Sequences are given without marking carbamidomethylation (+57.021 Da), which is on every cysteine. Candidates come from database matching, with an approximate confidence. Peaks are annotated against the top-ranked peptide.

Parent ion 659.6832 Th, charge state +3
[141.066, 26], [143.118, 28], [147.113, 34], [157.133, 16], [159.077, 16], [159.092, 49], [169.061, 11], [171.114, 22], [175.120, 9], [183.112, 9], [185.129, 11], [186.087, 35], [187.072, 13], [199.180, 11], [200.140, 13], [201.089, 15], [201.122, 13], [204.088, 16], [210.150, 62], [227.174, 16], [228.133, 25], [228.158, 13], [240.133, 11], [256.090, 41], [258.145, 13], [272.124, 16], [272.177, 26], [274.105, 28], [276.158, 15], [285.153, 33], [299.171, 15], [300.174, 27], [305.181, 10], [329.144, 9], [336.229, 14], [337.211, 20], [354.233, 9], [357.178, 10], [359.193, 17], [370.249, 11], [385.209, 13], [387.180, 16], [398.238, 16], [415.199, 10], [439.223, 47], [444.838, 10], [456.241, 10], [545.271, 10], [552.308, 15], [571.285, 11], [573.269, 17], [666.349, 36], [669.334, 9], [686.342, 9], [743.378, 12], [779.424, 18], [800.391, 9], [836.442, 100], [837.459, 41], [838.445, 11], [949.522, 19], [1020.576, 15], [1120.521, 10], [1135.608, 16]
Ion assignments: 141.066 is b2-H2O | 143.118 is int LG-CO | 147.113 is y1 | 157.133 is int AL-CO | 159.077 is b2 | 159.092 is imm. W | 171.114 is int LG | 185.129 is int AL | 187.072 is int DA | 256.090 is b3-H2O | 258.145 is y2-H2O | 272.124 is int GVD | 272.177 is int LW-CO | 274.105 is b3 | 276.158 is y2 | 300.174 is int LW | 357.178 is int DALG | 359.193 is a4 | 385.209 is int LGVD | 387.180 is b4 | 398.238 is int LGLN | 415.199 is int DLW | 439.223 is y3 | 545.271 is a5 | 552.308 is y4 | 573.269 is b5 | 666.349 is y5 | 686.342 is b6 | 743.378 is b7 | 779.424 is y6 | 836.442 is y7 | 949.522 is y8 | 1020.576 is y9 | 1135.608 is y10
ID: GTDLWLGVDALGLNIYEK
Conf.: 99%
Elemental formula: C91H141N21O28 | Explained intensity: 61% | Bonds covered: 16 of 17 | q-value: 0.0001 | Organism: Homo sapiens | Observed mass: 1976.028 Da

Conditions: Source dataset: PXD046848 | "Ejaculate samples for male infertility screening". Material from Homo sapiens was analysed. Recorded for this sample: material: seminal plasma; clinical group: healthy normozoospermic fertile. Enzyme used for proteolysis: trypsin. Spectra from Q Exactive HF.